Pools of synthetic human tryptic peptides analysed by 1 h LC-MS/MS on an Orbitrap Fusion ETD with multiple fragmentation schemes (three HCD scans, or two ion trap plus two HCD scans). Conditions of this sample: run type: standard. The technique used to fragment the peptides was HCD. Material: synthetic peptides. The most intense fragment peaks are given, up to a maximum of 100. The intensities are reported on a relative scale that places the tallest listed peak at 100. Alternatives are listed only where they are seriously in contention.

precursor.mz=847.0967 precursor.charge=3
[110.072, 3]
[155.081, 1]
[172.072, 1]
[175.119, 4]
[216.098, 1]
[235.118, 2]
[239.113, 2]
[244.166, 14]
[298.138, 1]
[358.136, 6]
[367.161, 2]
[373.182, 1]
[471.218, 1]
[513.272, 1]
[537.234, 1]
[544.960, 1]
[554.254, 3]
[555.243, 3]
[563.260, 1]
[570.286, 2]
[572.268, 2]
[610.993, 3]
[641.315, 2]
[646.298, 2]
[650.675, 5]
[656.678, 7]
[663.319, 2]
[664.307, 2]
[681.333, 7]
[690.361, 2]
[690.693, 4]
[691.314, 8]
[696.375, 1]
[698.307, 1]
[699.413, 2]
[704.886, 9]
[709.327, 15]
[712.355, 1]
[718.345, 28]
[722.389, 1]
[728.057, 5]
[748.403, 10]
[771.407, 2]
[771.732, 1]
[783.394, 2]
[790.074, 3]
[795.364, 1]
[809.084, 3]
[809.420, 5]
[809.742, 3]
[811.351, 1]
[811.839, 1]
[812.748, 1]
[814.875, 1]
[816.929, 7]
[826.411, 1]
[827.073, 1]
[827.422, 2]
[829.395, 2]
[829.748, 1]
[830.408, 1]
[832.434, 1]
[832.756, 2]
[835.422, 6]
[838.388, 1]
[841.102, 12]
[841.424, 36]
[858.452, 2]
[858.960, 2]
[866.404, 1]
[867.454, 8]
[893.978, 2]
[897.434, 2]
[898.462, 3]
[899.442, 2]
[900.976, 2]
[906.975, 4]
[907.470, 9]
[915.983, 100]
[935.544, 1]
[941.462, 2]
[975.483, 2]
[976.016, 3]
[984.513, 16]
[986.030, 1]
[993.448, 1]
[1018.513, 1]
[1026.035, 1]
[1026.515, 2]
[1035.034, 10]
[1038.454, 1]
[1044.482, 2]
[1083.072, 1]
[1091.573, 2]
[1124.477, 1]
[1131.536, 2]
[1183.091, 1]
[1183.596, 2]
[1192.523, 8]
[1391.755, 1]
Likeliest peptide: NGGELTHPTHSPGQSSPRPVISQR (high, 90%)
Mods: none
Chemical formula: C106H171N37O36
Monoisotopic mass: 2538.2687 Da
Backbone bonds with an ion: 12 of 23
Fragment assignments: 110.072 immonium H, 155.081 internal PG, 172.072 b2, 175.119 y1, 216.098 internal QS, 235.118 internal HP, 239.113 internal TH, 358.136 b4, 373.182 y3-NH3, 471.218 b5, 554.254 b6-H2O, 555.243 b6-NH3, 572.268 b6, 681.333 a7, 691.314 b7-H2O, 696.375 y13-NH3^2+, 699.413 y6, 704.886 y13^2+, 709.327 b7, 748.403 y14^2+, 790.074 y22^3+, 809.084 y23^3+, 809.420 y23^3+ iso1, 816.929 y15^2+, 841.102 p-H2O^3+, 841.424 p-NH3^3+, 858.452 y16-H2O^2+, 858.960 y16-H2O^2+ iso1, 867.454 y16^2+, 906.975 y17-H2O^2+, 907.470 y17-NH3^2+, 915.983 y17^2+, 935.544 y8-NH3, 984.513 y18^2+, 1026.035 y19-H2O^2+, 1026.515 y19-NH3^2+, 1035.034 y19^2+, 1044.482 b10, 1083.072 y20-NH3^2+, 1091.573 y20^2+, 1183.091 b23^2+, 1183.596 b23^2+ iso1